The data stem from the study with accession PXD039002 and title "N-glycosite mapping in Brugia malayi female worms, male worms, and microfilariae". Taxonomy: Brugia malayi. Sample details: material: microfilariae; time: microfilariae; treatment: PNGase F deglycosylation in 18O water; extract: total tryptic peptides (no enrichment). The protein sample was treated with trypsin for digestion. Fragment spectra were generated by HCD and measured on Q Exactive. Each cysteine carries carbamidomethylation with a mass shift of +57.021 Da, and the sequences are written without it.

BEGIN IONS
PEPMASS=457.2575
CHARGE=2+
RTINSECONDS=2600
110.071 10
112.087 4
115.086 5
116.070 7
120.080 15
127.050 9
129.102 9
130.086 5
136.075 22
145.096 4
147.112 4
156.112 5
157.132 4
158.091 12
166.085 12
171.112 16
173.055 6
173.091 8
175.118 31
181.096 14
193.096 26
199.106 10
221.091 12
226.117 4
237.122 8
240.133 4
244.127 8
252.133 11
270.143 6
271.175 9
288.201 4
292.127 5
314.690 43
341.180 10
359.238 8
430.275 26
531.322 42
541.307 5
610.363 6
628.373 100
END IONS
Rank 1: GDIPTAALR 99%
Modified residues: none | Molecular formula: C39H68N12O13 | Precursor mass error: -2.7 ppm | Explained intensity: 70% | Backbone bonds with an ion: 7 of 8 | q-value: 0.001 | Order not shown by the fragments: G1-D2
What each peak is:
- Imm-R-NH3, 112.09
- int TA-CO, 145.10
- y1-NH3, 158.09
- int PT-CO, 171.11
- b2, 173.06
- int TA, 173.09
- y1, 175.12
- int PT-H2O, 181.10
- int PT, 199.11
- int TAA-H2O, 226.12
- int TAA, 244.13
- int PTA-H2O, 252.13
- int PTA, 270.14
- y2-NH3, 271.18
- y2, 288.20
- y6++, 314.69
- int PTAA, 341.18
- y3, 359.24
- y4, 430.28
- y5, 531.32
- y6-H2O, 610.36
- y6, 628.37